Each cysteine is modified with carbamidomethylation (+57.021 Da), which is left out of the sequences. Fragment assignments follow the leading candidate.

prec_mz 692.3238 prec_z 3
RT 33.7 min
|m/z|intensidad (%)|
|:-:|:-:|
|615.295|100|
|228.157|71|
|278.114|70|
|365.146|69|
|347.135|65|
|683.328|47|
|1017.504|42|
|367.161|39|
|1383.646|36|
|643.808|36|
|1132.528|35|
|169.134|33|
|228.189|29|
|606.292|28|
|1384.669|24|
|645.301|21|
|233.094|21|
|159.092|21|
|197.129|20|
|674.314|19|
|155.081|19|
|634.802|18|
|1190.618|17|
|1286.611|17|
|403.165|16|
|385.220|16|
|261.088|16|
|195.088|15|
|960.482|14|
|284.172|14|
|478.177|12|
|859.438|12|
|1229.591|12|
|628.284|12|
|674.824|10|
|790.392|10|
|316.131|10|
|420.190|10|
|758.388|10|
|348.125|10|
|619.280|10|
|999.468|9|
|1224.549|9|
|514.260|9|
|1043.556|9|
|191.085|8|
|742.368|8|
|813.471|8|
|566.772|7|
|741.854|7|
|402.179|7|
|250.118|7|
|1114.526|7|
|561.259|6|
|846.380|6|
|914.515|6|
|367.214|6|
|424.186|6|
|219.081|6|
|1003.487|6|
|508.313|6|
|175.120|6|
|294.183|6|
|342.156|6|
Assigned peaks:
mz,ion
284.172,y2
385.220,y3
514.260,y4
645.301,y5
758.388,y6
859.438,y7
960.482,y8
1017.504,y9
1132.528,y10
566.772,y10(2+)
1229.591,y11
615.295,y11(2+)
1286.611,y12
643.808,y12(2+)
1383.646,y13
790.392,y15(2+)
278.114,b2
365.146,b3
846.380,b8
367.214,y3-18
628.284,y5-17
1114.526,y10-18
606.292,y11-18(2+)
634.802,y12-18(2+)
683.328,y13-18(2+)
261.088,b2-17
347.135,b3-18
348.125,b3-17
478.177,b4-18
250.118,a2
155.081,internal PG
169.134,internal PV-28
191.085,internal SM-28
197.129,internal PV
219.081,internal SM
294.183,internal PVP
316.131,internal SMP
367.161,internal PGPN[Deamidated]
424.186,internal PGPN[Deamidated]G
Candidates:
* YNSMPVPGPN[Deamidated]GTTLMETHK | 0.99
PTMs: deamidation on N10
Calculated mass: 2073.9500 Da
Explained intensity: 72%
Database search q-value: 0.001
Precursor neutral mass: 2073.950 Da
Order taken from the database: Y1-N2, P5-V6, H18-K19

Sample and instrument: The sample was prepared from Equus caballus. Ejaculates separated into seminal plasma and sperm pellet; proteins digested and analysed by Vanquish nanoLC with Orbitrap Exploris 240 in DDA mode; Sequest HT search against horse UniProt proteome, 1% FDR. Sample details: material: spermatozoa (semen pellet). Cleaved with trypsin. Peptide fragmentation: HCD.